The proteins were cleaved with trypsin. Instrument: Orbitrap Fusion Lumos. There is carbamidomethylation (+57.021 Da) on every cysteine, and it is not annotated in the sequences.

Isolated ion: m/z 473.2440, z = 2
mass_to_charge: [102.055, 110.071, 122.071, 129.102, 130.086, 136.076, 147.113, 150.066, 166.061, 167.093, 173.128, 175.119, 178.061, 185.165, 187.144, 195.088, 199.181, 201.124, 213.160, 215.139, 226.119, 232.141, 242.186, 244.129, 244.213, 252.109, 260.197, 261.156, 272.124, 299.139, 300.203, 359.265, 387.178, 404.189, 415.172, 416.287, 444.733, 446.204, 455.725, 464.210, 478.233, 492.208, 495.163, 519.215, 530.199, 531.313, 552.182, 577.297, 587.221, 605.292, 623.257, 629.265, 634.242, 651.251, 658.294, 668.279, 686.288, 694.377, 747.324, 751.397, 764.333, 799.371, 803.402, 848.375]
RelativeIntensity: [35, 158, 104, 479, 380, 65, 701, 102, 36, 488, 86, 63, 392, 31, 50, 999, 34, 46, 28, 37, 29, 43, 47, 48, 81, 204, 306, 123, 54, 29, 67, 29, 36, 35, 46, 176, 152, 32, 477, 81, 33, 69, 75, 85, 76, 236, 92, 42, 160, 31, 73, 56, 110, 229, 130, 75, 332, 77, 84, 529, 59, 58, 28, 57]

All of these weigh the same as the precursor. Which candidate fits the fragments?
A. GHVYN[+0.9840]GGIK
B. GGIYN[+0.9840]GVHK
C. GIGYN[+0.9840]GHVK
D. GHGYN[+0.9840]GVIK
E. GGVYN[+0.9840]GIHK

D fits best. Ion matches (b and y): 8 for A, 3 for B, 3 for C, 15 for D and 4 for E.

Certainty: confident, 99%
Explained peaks:
* 195.088 = b2+
* 147.113 = y1+
* 751.397 = y7+
* 167.093 = a2+
* 129.102 = y1-H2O+
* 130.086 = y1-NH3+
* 686.288 = b7+
* 260.197 = y2+
* 531.313 = y5+
* 252.109 = b3+
* 416.287 = y4+
* 587.221 = b6+
* 110.071 = imm. H
* 444.733 = y8++
* 658.294 = a7+
* 694.377 = y6+
* 530.199 = b5+
* 668.279 = b7-H2O+
* 136.076 = imm. Y
* 799.371 = b8+
* 272.124 = internal N[+0.9840]GV
* 242.186 = y2-H2O+
* 415.172 = b4+
* 387.178 = a4+
* 185.165 = internal VI-CO
* 359.265 = y3+
* 213.160 = internal VI